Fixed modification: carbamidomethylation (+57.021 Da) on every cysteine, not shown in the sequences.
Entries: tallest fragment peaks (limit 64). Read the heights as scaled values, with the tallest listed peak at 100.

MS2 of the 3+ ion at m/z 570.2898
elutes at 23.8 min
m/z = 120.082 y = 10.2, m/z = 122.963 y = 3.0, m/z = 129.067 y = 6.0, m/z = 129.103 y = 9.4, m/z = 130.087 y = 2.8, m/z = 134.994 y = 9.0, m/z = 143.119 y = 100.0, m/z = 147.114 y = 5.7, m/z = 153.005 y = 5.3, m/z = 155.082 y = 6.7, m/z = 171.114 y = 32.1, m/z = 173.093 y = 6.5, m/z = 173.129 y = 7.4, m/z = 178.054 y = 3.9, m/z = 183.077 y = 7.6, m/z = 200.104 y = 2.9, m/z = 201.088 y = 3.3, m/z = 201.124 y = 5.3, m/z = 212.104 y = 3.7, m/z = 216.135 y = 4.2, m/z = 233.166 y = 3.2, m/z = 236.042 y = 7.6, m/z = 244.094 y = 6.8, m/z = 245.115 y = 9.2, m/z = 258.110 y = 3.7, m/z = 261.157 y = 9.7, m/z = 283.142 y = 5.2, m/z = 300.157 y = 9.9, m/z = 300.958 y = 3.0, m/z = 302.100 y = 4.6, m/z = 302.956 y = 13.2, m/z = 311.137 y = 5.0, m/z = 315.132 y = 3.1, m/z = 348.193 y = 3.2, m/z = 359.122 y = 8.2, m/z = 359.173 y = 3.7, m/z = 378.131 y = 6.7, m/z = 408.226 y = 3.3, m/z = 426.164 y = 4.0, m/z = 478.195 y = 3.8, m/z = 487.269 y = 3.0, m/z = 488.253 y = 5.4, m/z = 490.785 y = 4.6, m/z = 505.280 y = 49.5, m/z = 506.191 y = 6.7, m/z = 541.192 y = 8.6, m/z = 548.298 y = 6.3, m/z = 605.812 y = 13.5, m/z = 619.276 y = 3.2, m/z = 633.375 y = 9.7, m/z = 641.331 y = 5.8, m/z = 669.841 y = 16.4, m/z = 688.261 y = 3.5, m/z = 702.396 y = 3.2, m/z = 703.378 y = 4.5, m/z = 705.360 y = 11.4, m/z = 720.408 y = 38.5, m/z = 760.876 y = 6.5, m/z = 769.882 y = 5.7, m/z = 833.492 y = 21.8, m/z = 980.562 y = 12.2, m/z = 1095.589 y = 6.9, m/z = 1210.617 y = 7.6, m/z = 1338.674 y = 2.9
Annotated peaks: y1 147.11 | y2 261.16 | y3 408.23 | y4 505.28 | y5 633.38 | y6 720.41 | y7 833.49 | y8 980.56 | y8^2 490.79 | y9 1095.59 | y9^2 548.30 | y10 1210.62 | y10^2 605.81 | y11^2 641.33 | y12 1338.67 | y12^2 669.84 | y13^2 705.36 | y14^2 769.88 | b2 171.11 | b3 300.16 | y1-H2O 129.10 | y1-NH3 130.09 | y4-H2O 487.27 | y4-NH3 488.25 | y6-H2O 702.40 | y6-NH3 703.38 | y14-H2O^2 760.88 | a2 143.12 | AG internal 129.07 | EA-CO internal 173.09 | IS-CO internal 173.13 | EA-H2O internal 183.08 | AGA internal 200.10 | EA internal 201.09 | IS internal 201.12 | SK internal 216.14 | GAD internal 244.09 | EAG internal 258.11 | ADD internal 302.10 | AGAD internal 315.13 | FIS internal 348.19 | GADD internal 359.12 | PFN internal 359.17 | DDF internal 378.13 | Imm-F 120.08
Candidate sequences: {"GIEAGADDFISKPFNK": "99%"}
Modified residues: none | Formula: C77H117N19O25 | Cleavages seen: 14 of 15 | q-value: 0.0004 | Protein: Response regulatory domain-containing protein (KsCSTR_03160, Q1PXZ7) | Location: 93-108 | Organism: Kuenenia stuttgartiensis | Measured neutral mass: 1707.848 Da | Order not shown by the fragments: G1-I2

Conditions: Derived from Candidatus Kuenenia stuttgartensis. The sample was digested using trypsin. MS2 spectra: HCD, acquired on Orbitrap Fusion.